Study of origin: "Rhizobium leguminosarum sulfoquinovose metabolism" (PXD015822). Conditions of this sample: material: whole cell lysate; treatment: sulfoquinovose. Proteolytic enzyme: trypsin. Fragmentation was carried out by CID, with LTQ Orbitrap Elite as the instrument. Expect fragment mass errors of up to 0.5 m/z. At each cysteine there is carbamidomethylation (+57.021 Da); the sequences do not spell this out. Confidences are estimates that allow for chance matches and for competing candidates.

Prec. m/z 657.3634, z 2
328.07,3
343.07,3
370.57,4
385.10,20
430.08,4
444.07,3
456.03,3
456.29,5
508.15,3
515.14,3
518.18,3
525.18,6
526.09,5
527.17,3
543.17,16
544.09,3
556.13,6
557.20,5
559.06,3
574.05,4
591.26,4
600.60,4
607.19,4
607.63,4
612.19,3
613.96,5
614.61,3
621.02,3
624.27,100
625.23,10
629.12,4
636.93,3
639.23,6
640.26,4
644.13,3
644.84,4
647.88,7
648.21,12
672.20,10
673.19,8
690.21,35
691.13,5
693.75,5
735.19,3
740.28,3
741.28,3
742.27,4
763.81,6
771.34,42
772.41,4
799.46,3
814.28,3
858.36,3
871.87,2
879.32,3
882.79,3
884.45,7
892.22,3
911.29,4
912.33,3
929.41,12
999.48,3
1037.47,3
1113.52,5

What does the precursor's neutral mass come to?
It is 1312.712 Da, since (m/z − 1.00728) × 2 gives that value.

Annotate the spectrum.
385.10 is y3; 456.29 is y4; 624.27 is y6; 771.34 is y7; 884.45 is y8; 999.48 is y9; 1113.52 is y10; 430.08 is b4; 543.17 is b5; 690.21 is b6; 858.36 is b8; 929.41 is b9; 525.18 is b5-H2O; 672.20 is b6-H2O; 911.29 is b9-H2O; 515.14 is a5; 648.21 is precursor-H2O++; 544.09 is b5 iso1; 625.23 is y6 iso1; 691.13 is b6 iso1; 772.41 is y7 iso1

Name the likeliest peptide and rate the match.
#1 VTNDLFPAAPLR	near certain, 99%

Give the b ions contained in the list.
b4, b5, b6, b8 and b9.

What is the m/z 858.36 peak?
Peak m/z 858.36 -> b8: the first 8 residues (VTNDLFPA), charge 1+.